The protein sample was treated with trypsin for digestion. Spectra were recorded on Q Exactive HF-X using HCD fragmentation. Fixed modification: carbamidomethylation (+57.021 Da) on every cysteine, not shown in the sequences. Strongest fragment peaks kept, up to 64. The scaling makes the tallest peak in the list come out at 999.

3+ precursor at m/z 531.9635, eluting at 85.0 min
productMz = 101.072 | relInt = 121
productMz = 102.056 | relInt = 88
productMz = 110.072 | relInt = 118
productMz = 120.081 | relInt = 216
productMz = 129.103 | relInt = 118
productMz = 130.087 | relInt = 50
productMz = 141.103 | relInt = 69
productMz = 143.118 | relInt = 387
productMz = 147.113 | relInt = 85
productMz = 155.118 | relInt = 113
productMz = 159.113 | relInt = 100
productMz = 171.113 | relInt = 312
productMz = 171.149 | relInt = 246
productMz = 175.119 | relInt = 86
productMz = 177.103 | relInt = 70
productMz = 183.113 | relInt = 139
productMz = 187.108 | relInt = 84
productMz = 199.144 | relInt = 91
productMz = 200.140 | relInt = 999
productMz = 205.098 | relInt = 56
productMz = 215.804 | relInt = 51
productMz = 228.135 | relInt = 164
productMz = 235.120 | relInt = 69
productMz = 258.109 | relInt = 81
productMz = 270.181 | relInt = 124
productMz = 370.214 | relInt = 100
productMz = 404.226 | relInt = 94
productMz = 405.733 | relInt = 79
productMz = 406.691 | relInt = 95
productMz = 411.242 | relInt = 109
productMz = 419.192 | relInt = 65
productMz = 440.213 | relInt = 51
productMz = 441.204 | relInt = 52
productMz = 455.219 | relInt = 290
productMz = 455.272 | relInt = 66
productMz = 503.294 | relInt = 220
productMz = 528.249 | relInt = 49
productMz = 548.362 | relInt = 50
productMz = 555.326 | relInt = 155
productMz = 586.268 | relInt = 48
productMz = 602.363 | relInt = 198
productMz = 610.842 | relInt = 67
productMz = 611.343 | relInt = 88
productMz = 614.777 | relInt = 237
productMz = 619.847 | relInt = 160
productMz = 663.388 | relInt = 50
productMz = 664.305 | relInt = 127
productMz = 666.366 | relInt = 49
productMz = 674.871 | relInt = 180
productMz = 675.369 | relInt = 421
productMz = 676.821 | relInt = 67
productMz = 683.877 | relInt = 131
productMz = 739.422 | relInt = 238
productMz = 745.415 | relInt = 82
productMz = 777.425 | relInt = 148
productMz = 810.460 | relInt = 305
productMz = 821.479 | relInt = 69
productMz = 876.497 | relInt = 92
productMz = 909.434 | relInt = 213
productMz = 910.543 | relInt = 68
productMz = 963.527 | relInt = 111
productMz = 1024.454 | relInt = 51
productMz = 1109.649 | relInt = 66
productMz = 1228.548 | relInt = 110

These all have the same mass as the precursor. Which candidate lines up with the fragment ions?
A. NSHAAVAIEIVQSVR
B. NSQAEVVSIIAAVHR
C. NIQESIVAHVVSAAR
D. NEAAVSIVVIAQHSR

C, NIQESIVAHVVSAAR. Looking at matched b and y ions, we get 1 for A, 2 for B, 15 for C and 6 for D.

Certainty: 99%
Peak labels:
| m/z | ion |
|---|---|
| 175.119 | y1 |
| 404.226 | y4 |
| 503.294 | y5 |
| 602.363 | y6 |
| 739.422 | y7 |
| 370.214 | y7++ |
| 810.460 | y8 |
| 405.733 | y8++ |
| 455.272 | y9++ |
| 1109.649 | y11 |
| 555.326 | y11++ |
| 619.847 | y12++ |
| 683.877 | y13++ |
| 228.135 | b2 |
| 674.871 | b13++ |
| 610.842 | y12-H2O++ |
| 675.369 | y13-NH3++ |
| 200.140 | a2 |
| 143.118 | int(VA-CO) |
| 171.113 | int(VA) |
| 171.149 | int(VV-CO) |
| 199.144 | int(VV) |
| 258.109 | int(QE) |
| 101.072 | imm(Q) |
| 102.056 | imm(E) |
| 110.072 | imm(H) |
| 611.343 | y12-H2O++ iso1 |
Looks chimeric with: VSVNDFIIR/2 at m/z 531.80, with b2 187.108, y5 663.388, y6 777.425, y7 876.497, y8 963.527